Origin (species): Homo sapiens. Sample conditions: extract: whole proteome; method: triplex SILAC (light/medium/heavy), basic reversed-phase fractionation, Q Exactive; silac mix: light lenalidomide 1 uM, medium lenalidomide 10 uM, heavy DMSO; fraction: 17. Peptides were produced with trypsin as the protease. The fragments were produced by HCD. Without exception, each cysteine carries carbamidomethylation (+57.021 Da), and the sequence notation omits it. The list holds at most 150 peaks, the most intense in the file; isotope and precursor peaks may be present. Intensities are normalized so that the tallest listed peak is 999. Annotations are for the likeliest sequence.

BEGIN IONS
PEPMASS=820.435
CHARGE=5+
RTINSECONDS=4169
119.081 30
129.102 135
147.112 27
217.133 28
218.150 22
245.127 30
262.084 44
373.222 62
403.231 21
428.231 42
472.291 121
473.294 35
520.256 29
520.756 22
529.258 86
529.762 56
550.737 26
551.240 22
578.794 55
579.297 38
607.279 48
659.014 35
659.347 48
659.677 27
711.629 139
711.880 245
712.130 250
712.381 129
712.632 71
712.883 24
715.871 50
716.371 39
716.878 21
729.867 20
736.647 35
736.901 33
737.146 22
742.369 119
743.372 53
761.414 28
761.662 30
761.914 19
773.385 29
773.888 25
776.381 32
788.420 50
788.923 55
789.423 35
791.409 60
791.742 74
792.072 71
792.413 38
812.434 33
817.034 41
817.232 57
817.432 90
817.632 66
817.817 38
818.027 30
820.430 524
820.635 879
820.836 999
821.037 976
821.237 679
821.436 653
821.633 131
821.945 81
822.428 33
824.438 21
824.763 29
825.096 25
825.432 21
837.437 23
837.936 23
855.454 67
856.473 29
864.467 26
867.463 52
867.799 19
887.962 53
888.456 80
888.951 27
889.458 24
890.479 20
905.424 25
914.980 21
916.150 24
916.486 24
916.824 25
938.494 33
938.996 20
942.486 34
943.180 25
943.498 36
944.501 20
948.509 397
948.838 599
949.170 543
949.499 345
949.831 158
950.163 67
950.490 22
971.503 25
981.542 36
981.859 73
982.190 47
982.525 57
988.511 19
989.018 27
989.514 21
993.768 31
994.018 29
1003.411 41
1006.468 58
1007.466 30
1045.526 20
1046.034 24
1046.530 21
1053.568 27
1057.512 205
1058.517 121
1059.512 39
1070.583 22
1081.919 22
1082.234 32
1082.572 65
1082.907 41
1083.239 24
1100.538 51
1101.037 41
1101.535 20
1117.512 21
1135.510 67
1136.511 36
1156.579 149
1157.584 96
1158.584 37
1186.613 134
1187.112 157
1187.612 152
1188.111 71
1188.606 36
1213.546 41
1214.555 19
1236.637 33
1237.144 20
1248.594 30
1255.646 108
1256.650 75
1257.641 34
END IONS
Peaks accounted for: [(147.112, "y1 +K"), (218.150, "y2 +A"), (715.871, "y13^2"), (773.385, "y14^2 +D"), (837.437, "y15^2 +K"), (887.962, "y16^2 +T"), (659.014, "y18^3 +TV"), (1045.526, "y19^2 +D"), (1186.613, "y22^2 +PGK"), (791.409, "y22^3"), (824.438, "y23^3 +V"), (916.150, "y25^3 +FK"), (948.509, "y26^3 +P"), (742.369, "b7"), (855.454, "b8 +L"), (428.231, "b8^2"), (942.486, "b9 +S"), (1057.512, "b10 +D"), (529.258, "b10^2"), (1156.579, "b11 +V"), (578.794, "b11^2"), (1255.646, "b12 +V"), (129.102, "y1-18"), (520.256, "b10-18^2"), (817.034, "precursor-17^5"), (820.430, "precursor^5"), (217.133, "internal PF-28"), (245.127, "internal PF"), (373.222, "internal PFK"), (472.291, "internal VPFK"), (473.294, "internal VPFK isotope"), (520.756, "b10-18^2 isotope"), (529.762, "b10^2 isotope"), (579.297, "b11^2 isotope"), (659.347, "y18^3 isotope"), (659.677, "y18^3 2nd isotope"), (716.371, "y13^2 isotope"), (716.878, "y13^2 2nd isotope"), (743.372, "b7 isotope"), (773.888, "y14^2 isotope"), (791.742, "y22^3 isotope"), (792.072, "y22^3 2nd isotope"), (792.413, "y22^3 3rd isotope"), (817.232, "precursor-17^5 isotope"), (817.432, "precursor-17^5 2nd isotope"), (817.632, "precursor-17^5 3rd isotope"), (820.635, "precursor^5 isotope"), (820.836, "precursor^5 2nd isotope"), (821.037, "precursor^5 3rd isotope"), (837.936, "y15^2 isotope"), (888.456, "y16^2 isotope"), (888.951, "y16^2 2nd isotope"), (889.458, "y16^2 3rd isotope"), (916.486, "y25^3 isotope"), (916.824, "y25^3 2nd isotope"), (948.838, "y26^3 isotope"), (949.170, "y26^3 2nd isotope"), (949.499, "y26^3 3rd isotope"), (1046.034, "y19^2 isotope"), (1046.530, "y19^2 2nd isotope"), (1058.517, "b10 isotope"), (1059.512, "b10 2nd isotope"), (1157.584, "b11 isotope"), (1158.584, "b11 2nd isotope"), (1187.112, "y22^2 isotope"), (1187.612, "y22^2 2nd isotope"), (1188.111, "y22^2 3rd isotope"), (1256.650, "b12 isotope")]
First choice: KAQDEGLLSDVVPFKVPGKDTVTKDNGIRPSSLEQMAK
Match confidence: 99%
Runners-up: n/a
PTMs: none | Theoretical neutral mass: 4097.1467 Da | Protein match: Trifunctional enzyme subunit beta, mitochondrial (HADHB, P55084) | Organism: Homo sapiens | Observed mass: 4097.139 Da | Order taken from the database: K1-L7, F14-K15, P17-K19, T21-V22, N26-M36